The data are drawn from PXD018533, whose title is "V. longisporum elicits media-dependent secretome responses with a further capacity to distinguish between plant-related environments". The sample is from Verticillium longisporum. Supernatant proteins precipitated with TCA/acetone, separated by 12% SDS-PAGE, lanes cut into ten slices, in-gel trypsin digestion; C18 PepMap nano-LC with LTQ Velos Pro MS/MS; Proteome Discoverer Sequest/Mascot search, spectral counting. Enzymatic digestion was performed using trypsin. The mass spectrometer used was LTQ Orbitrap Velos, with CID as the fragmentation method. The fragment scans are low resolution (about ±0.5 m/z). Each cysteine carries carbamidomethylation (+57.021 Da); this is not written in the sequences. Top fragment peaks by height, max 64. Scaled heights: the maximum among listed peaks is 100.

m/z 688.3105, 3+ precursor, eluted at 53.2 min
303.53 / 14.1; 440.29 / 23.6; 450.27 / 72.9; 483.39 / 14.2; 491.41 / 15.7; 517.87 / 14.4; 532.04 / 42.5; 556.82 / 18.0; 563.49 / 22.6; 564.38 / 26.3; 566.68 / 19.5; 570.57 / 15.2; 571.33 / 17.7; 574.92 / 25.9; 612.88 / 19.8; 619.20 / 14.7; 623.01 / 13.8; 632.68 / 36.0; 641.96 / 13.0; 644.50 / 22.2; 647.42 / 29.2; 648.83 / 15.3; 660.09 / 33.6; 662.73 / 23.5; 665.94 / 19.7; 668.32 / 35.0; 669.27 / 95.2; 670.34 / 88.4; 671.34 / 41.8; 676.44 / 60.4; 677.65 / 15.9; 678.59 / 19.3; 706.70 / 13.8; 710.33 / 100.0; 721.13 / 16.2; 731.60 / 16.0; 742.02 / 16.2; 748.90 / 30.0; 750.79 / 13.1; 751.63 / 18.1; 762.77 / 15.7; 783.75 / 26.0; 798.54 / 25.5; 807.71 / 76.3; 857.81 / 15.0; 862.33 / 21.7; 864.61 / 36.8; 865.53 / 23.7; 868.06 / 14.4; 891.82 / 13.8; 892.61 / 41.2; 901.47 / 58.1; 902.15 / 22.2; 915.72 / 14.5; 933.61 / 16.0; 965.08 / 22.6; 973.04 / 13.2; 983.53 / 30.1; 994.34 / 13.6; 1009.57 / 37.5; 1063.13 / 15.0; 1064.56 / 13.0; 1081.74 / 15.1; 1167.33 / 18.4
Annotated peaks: 450.27 is y4, 563.49 is y5 +L, 710.33 is y6 +F, 983.53 is y8 +SW, 665.94 is y11++ +EFA, 901.47 is y15++, 862.33 is b7, 1009.57 is b8 +F, 1167.33 is b10 +AS, 750.79 is b12++ +WF, 807.71 is b13++ +L, 915.72 is b15++ +DT, 668.32 is b11-H2O++, 742.02 is b12-H2O++, 798.54 is b13-H2O++
Call: TCAQ(deam)RDEFASWFLDTSK
Confidence: 0.85
Could also be: another sequence or form (0.15)
PTMs: deamidation on Q4; Molecular formula: C90H131N23O31S; Precursor error: -0.3 ppm; Residues the ladder does not order: T1-C2, A3-D6, D14-T15, S16-K17